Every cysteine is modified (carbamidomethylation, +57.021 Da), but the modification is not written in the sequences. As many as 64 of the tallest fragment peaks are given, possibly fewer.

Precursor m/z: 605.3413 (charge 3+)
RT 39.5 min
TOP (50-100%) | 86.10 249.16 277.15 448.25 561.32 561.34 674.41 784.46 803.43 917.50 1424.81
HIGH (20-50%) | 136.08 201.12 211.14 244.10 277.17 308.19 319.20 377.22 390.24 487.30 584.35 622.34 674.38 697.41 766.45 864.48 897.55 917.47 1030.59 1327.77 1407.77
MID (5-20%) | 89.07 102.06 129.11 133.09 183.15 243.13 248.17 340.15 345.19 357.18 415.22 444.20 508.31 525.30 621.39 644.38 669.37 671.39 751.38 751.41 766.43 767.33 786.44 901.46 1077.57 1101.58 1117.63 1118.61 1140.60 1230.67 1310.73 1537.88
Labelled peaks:
y3: 319.20
y4: 448.25
y5: 561.32
y6: 674.41
y8: 917.50
y9: 1030.59
y10: 1117.63
y11: 1230.67
y12: 1327.77
y13: 1424.81
y14: 1537.88
b2: 277.15
b3: 390.24
b4: 487.30
b5: 584.35
b7: 784.46
b8: 897.55
y12-NH3: 1310.73
y13-NH3: 1407.77
b7-H2O: 766.45
a2: 249.16
LP-CO internal: 183.15
LP internal: 211.14
LEAT internal: 415.22
PPLSL internal: 508.31
Imm-Y: 136.08
Putative peptide: YILPPLSLNEILEATK (prob. 99%)
Elemental formula: C85H140N18O25
Precursor error: -11.9 ppm
Bonds covered: 11 of 15
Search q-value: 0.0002
Observed mass: 1813.002 Da
Order not shown by the fragments: Y1-I2, N9-E10, A14-K16

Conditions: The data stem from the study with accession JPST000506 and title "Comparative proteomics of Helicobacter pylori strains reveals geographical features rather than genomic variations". Sample conditions: organism: Helicobacter pylori. Enzymatic digestion was performed using trypsin.